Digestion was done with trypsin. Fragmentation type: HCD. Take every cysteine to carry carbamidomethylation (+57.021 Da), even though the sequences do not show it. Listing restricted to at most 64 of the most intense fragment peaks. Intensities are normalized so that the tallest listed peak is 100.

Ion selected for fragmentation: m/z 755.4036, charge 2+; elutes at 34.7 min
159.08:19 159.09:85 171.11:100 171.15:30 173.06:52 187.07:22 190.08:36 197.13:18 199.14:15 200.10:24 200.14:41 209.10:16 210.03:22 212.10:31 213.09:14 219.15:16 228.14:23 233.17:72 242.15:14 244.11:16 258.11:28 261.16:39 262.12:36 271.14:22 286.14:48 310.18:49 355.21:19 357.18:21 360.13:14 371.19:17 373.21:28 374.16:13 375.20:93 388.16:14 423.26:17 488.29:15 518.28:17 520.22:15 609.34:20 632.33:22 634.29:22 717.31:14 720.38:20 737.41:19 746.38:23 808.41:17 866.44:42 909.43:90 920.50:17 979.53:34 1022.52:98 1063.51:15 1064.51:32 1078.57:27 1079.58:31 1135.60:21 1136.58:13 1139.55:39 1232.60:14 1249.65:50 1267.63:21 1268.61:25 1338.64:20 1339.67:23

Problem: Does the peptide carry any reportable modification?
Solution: Modifications to report: none.

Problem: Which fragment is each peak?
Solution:
* 518.28 = y4
* 632.33 = y5 +N
* 746.38 = y6 +N
* 909.43 = y7 +Y
* 1022.52 = y8 +L
* 1135.60 = y9 +I
* 1249.65 = y10 +N
* 261.16 = b2 +IF
* 375.20 = b3 +N
* 488.29 = b4 +I
* 233.17 = a2
* 357.18 = int. NEI

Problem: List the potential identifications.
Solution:
1. IFNILYNNEIEK: near certain, 99%

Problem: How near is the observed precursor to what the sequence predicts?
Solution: The calculated m/z equals 755.4010; accordingly, the error equals +3.4 ppm.

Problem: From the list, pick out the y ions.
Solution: y4, y5, y6, y7, y8, y9 and y10.

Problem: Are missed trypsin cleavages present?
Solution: No, none.

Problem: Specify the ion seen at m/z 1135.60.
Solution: The peak at m/z 1135.60 is the ion y9, which here means the last 9 residues (ILYNNEIEK), charge 1+.